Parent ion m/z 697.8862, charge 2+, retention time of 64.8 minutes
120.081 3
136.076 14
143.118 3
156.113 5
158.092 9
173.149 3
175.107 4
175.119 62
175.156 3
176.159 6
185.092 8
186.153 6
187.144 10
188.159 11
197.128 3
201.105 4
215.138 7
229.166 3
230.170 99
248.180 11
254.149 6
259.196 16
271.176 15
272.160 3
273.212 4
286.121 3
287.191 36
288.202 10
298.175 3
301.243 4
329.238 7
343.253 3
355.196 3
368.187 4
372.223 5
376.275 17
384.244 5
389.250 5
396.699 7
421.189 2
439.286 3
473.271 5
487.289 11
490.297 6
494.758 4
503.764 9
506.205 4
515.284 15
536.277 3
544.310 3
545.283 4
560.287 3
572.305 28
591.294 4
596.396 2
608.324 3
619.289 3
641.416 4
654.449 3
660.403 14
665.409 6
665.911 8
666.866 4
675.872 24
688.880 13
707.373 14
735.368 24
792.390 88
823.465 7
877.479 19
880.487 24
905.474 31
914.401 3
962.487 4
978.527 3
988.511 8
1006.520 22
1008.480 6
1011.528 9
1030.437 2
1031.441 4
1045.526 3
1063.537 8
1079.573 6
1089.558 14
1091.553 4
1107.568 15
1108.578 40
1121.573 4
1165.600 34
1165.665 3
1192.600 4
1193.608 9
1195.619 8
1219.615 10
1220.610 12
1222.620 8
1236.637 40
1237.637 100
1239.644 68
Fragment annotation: 175.119 y1 +R | 288.202 y2 +I | 389.250 y3 +T | 490.297 y4 +T | 660.403 y6 +GI | 823.465 y7 +Y | 880.487 y8 +G | 1011.528 y9 +M | 1108.578 y10 +P | 287.191 b1 +(+229.16)-G | 384.244 b2 +P | 515.284 b3 +M | 572.305 b4 +G | 735.368 b5 +Y | 792.390 b6 +G | 905.474 b7 +I | 1006.520 b8 +T | 1107.568 b9 +T | 158.092 y1-NH3 | 271.176 y2-NH3 | 372.223 y3-NH3 | 473.271 y4-NH3 | 1091.553 y10-NH3 | 988.511 b8-H2O | 1089.558 b9-H2O | 259.196 a1 | 487.289 a3 | 544.310 a4 | 707.373 a5 | 877.479 a7 | 978.527 a8 | 1079.573 a9 | 688.880 p-H2O++ | 187.144 int(IT-CO) | 197.128 int(IT-H2O) | 215.138 int(IT) | 254.149 int(GIT-H2O) | 272.160 int(GIT) | 286.121 int(PMG) | 506.205 int(PMGYG) | 619.289 int(PMGYGI) | 136.076 imm. Y | 230.170 whole tag
Assignment: (+229.16)-GPMGYGITTIR (0.99)
Formula: C59[13C]4H104N15[15N]O17S
Theoretical neutral mass: 1393.7591 Da
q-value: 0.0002
Protein match: 2-oxoisovalerate dehydrogenase subunit alpha (Bckdha, Q9VHB8)
Location: 281-291
Stretches of unproven order: none

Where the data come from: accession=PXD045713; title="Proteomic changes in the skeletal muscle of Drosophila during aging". The sample material stems from Drosophila melanogaster. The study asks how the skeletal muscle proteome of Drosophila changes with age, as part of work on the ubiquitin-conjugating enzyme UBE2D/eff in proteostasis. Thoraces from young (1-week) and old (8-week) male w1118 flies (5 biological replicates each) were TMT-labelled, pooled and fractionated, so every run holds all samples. Sample conditions: run type: fraction series; strain: w1118; material: thorax (skeletal muscle), male; mixed conditions: age 1 week and 8 weeks; fraction: 2. The proteins were cleaved with trypsin. Note that the data were acquired on Orbitrap Fusion with HCD fragmentation.